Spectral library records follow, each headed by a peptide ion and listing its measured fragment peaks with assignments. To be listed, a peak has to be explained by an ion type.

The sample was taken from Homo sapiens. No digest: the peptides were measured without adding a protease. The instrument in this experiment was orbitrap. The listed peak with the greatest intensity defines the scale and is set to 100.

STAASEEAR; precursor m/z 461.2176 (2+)
74.061 10 Imm-T
115.087 7 int AA-CO
143.082 28 int AA
145.097 7 int TA-CO
159.076 4 int AS
161.092 36 a2+
171.077 37 b2-H2O+
173.092 12 int TA
175.120 10 y1+
189.087 27 b2+
242.114 32 b3-H2O+
246.157 15 y2+
260.125 10 b3+
313.151 3 b4-H2O+
331.163 5 b4+
375.198 9 y3+
452.211 6 p-H2O++
504.241 11 y4+
591.274 63 y5+
644.303 3 y6-H2O+
662.311 60 y6+
715.340 9 y7-H2O+
733.348 100 y7+
Reliability: almost certain, 99%

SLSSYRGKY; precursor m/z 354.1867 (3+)
84.081 17 Imm-K-NH3
86.097 73 Imm-L/I
136.076 41 Imm-Y
147.077 11 y2-NH3++
173.129 100 a2+
175.072 6 int SS
182.082 16 y1+
201.124 8 b2+
387.201 8 y6++
422.209 7 y7-NH3++
505.286 21 y4-H2O+
686.363 17 y5+
773.398 19 y6+
860.428 51 y7+
Reliability: almost certain, 99%

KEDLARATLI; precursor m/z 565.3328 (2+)
84.082 55 Imm-K-NH3
86.097 68 Imm-L/I
132.102 31 y1+
240.135 8 b2-H2O+
328.223 7 y3-H2O+
644.408 8 y6+
757.493 15 y7+
872.521 39 y8+
970.571 13 a9+
998.564 12 b9+
1001.563 46 y9+
1129.653 100 p+
Reliability: almost certain, 99%

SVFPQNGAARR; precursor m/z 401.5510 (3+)
84.044 1 Imm-Q-NH3
87.056 2 Imm-N
112.088 2 Imm-R-NH3
120.081 20 Imm-F
159.113 35 a2+
175.120 6 y1+
187.108 10 b2+
226.119 3 int PQ
378.198 3 y7-NH3++
627.332 4 y6-NH3+
644.361 5 y6+
755.389 3 y7-NH3+
772.416 13 y7+
852.450 11 y8-NH3+
869.471 100 y8+
999.515 8 y9-NH3+
1016.540 74 y9+
Reliability: almost certain, 99%